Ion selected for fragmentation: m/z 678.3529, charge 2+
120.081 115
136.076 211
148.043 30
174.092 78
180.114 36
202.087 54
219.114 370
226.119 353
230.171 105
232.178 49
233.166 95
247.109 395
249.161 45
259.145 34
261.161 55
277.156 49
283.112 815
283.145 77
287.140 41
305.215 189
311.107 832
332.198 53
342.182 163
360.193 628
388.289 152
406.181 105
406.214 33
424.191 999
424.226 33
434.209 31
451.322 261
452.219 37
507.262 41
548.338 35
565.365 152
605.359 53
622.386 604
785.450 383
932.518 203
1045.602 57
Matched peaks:
* 451.32 = y1+
* 565.37 = y2+
* 622.39 = y3+
* 785.45 = y4+
* 932.52 = y5+
* 1045.60 = y6+
* 311.11 = b2+
* 424.19 = b3+
* 548.34 = y2-NH3+
* 605.36 = y3-NH3+
* 247.11 = b2-CH4SO+
* 360.19 = b3-CH4SO+
* 406.18 = b3-H2O+
* 507.26 = b4-CH4SO+
* 283.11 = a2+
* 233.17 = LF-CO internal
* 249.16 = YL-CO internal
* 261.16 = LF internal
* 277.16 = YL internal
* 424.23 = YLF internal
* 120.08 = imm. F
* 136.08 = imm. Y
* 305.22 = tag ion
Best candidate: M[+15.9949]YLFYGNK[+304.2071] - 99%
Mods: oxidation on M1 and a TMTpro tag on K8; Elemental formula: C58[13C]7H95N11[15N]2O16S; Precursor mass error: -0.3 ppm; Bonds covered: 6 of 7; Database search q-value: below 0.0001; From protein: AP-2 complex subunit alpha-1 (Ap2a1, P17426); Neutral mass: 1354.691 Da

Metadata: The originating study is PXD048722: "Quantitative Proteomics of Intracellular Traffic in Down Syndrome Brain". Sample from Mus musculus. Experimental condition: strain: Ts65Dn x B6C3F1 offspring; material: cerebral cortex synaptic fraction; extract: Triton-insoluble synaptic fraction. Enzymatic digestion was performed using trypsin. Run on Orbitrap Fusion.